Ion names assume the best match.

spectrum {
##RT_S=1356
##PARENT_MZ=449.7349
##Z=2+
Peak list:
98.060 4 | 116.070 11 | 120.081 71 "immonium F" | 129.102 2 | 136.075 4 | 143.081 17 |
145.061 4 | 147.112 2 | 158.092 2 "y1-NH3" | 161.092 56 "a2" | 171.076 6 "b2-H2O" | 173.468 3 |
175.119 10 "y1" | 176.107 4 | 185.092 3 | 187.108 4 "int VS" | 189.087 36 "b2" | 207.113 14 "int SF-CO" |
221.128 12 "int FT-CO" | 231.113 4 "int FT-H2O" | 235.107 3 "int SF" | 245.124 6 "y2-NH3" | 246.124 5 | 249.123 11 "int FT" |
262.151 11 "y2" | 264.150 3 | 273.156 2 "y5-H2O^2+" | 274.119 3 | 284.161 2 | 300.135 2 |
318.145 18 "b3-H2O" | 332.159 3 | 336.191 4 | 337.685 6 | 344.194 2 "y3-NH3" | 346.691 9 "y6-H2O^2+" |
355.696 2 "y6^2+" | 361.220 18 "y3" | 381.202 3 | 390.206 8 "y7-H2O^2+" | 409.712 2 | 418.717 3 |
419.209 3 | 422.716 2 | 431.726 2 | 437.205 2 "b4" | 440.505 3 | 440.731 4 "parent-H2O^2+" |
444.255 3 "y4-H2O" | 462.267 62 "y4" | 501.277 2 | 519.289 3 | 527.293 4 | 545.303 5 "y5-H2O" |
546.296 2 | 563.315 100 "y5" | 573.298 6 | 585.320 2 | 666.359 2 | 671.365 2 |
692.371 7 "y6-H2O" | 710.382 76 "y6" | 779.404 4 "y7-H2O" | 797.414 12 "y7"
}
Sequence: TSFTTVSR, probability 99%
PTMs: none
Error: -0.4 ppm
Share of listed intensity explained: 82%
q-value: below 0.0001
Order not fixed by the main ion series: none

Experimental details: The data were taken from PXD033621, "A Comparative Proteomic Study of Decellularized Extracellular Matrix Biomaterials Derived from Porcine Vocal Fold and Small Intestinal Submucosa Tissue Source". Sample organism: Sus scrofa. Vocal fold dECM made by NaCl lysis, nuclease and isopropanol washes, then cryomilling. Lysates run as a single stacking gel band, reduced with DTT, alkylated with iodoacetic acid, trypsin digested. Nano-LC C18 3 h gradient, Orbitrap Fusion, HCD top speed. Conditions of this sample: material: vocal fold; treatment: decellularized. Protein digestion was performed with trypsin. Acquisition instrument: Orbitrap Fusion.